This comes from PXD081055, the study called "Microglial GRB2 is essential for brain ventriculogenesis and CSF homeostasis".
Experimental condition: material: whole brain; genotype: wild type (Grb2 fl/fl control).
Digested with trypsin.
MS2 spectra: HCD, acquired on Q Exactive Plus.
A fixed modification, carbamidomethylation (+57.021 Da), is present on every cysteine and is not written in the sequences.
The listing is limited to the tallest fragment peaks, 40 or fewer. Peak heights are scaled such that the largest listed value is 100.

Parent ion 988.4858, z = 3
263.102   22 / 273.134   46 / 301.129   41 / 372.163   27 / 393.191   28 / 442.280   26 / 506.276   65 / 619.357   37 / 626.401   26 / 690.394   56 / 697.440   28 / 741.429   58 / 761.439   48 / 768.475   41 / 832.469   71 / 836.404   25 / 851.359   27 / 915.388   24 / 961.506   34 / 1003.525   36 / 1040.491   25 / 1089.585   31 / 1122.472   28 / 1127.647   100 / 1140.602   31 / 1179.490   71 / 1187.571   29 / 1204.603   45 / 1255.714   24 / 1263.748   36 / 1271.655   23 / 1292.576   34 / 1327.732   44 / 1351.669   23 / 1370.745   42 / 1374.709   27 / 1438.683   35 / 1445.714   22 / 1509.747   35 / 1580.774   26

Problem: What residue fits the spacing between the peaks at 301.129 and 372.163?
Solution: The spacing comes out at 71.034. That corresponds to alanine (A), residue mass 71.037.

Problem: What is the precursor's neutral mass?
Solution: Using (m/z − 1.00728) × 3, the mass is 2962.436 Da.

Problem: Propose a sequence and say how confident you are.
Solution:
  NWADAQTQIQNIAASFDQEAAAILM[Oxidation]AR - very high, 99%

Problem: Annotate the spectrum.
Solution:
- y3, 393.191
- y4, 506.276
- y5, 619.357
- y6, 690.394
- y7, 761.439
- y8, 832.469
- y9, 961.506
- y10, 1089.585
- y11, 1204.603
- y12, 1351.669
- y13, 1438.683
- y14, 1509.747
- y15, 1580.774
- b2, 301.129
- b3, 372.163
- b8, 915.388
- y4-CH4SO, 442.280
- y6-CH4SO, 626.401
- y7-CH4SO, 697.440
- y8-CH4SO, 768.475
- y11-CH4SO, 1140.602
- y11-NH3, 1187.571
- y13-CH4SO, 1374.709
- a2, 273.134
- int. FD, 263.102